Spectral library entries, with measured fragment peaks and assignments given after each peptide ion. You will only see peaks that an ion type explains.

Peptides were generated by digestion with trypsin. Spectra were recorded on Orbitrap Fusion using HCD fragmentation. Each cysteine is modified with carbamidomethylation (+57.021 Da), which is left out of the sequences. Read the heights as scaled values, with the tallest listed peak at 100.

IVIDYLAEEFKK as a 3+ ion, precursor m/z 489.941
120.081 100 imm F
129.102 53 y1-H2O
130.086 14 y1-NH3
136.076 76 imm Y
147.113 23 y1
185.165 83 a2
213.159 19 b2
275.207 8 y2
330.129 8 int AEE
392.182 23 int IDY
422.276 8 y3
514.274 11 y8(2+)
551.319 8 y4
571.789 9 y9(2+)
628.333 9 y10(2+)
680.363 13 y5
751.398 49 y6
864.481 16 y7
1027.542 16 y8
1142.573 23 y9
Assignment confidence: 99%

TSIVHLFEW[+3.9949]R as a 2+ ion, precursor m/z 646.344
120.081 24 imm F
161.092 5 a2
173.128 5 int SI-CO
175.119 22 y1
189.087 19 b2
201.123 8 int SI
223.155 5 int HL-CO
237.134 13 int VH
251.150 10 int HL
284.160 42 b3-H2O
302.171 22 b3
348.167 7 y2-NH3
350.217 9 int IVH
365.193 31 y2
401.240 6 b4
446.227 63 y6(2+)
494.236 6 y3
495.761 15 y7(2+)
510.301 13 a5
538.297 12 b5
595.818 11 y9(2+)
637.336 6 precursor-H2O(2+)
641.304 42 y4
651.378 8 b6
754.387 58 y5
891.446 100 y6
990.513 35 y7
Assignment confidence: 90%

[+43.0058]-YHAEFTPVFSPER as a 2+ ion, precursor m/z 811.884
120.081 18 imm F
136.076 37 imm Y
175.119 17 y1
209.103 23 int HA
316.140 7 a2
338.146 8 int HAE
344.135 99 b2
401.214 11 y3
415.172 40 b3
488.247 13 y4
544.215 41 b4
635.317 7 y5
691.286 13 b5
708.847 57 y12(2+)
831.436 91 y7
932.480 49 y8
1079.551 55 y9
1190.579 8 y10-H2O
1208.599 61 y10
1279.631 100 y11
Assignment confidence: 90%

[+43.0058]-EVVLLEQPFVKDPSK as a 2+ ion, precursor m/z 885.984
120.080 14 imm F
129.102 25 y1-H2O
147.113 22 y1
173.055 45 b1
272.124 70 b2
331.197 39 y3
371.193 100 b3
484.276 48 b4
574.319 16 y5
597.361 13 b5
673.382 13 y6
917.508 35 y8
1098.585 17 b9
1099.590 19 b9 isotope
1174.612 20 y10
1287.691 11 y11
1400.768 14 y12
1401.774 20 y12 isotope
Assignment confidence: 90%